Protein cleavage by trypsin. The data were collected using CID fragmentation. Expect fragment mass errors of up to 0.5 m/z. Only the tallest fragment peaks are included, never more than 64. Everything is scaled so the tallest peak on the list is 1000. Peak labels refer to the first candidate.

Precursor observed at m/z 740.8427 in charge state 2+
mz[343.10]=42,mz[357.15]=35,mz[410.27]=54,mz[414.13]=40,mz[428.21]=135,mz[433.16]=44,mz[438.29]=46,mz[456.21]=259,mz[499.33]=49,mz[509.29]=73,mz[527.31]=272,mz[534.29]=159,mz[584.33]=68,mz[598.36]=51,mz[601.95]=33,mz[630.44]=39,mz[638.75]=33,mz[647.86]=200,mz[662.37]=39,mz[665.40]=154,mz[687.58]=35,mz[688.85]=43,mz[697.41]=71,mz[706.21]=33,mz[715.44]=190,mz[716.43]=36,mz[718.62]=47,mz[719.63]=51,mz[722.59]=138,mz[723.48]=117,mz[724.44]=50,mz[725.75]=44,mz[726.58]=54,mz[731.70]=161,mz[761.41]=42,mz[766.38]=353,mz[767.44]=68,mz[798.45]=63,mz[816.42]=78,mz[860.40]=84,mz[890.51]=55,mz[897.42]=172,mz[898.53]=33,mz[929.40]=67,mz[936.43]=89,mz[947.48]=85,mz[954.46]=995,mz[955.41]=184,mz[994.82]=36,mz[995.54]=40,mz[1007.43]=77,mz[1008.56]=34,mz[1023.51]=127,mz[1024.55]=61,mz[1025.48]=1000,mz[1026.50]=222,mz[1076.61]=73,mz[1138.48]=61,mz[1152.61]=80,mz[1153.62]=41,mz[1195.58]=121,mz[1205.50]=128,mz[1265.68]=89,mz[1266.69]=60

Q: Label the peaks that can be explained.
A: y_3 433.16, y_4 534.29, y_5 665.40, y_6 766.38, y_7 897.42, y_8 954.46, y_9 1025.48, y_10 1138.48, y_11 1195.58, y_11 2+ 598.36, y_12 2+ 647.86, b_4 343.10, b_5 456.21, b_6 527.31, b_7 584.33, b_8 715.44, b_9 816.42, b_10 947.48, y_8-H2O 936.43, y_9-H2O 1007.43, b_5-H2O 438.29, b_6-H2O 509.29, b_8-H2O 697.41, b_9-H2O 798.45, b_10-H2O 929.40, a_5 428.21, a_6 499.33, p-H2O 2+ 731.70, b_8 iso1 716.43, y_6 iso1 767.44, y_7 iso1 898.53, y_8 iso1 955.41, y_9-H2O iso1 1008.56, y_9 iso1 1026.50

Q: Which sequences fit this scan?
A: ADVGIAGMTMTEER
Confidence in the match: 0.99

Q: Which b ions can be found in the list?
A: b4, b5, b6, b7, b8, b9 and b10.

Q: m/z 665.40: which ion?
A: That peak, m/z 665.40, is y_5: the last 5 residues (MTEER), charge 1+.

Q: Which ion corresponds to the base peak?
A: The ion y_9 accounts for m/z 1025.48: the last 9 residues (AGMTMTEER), charge 1+.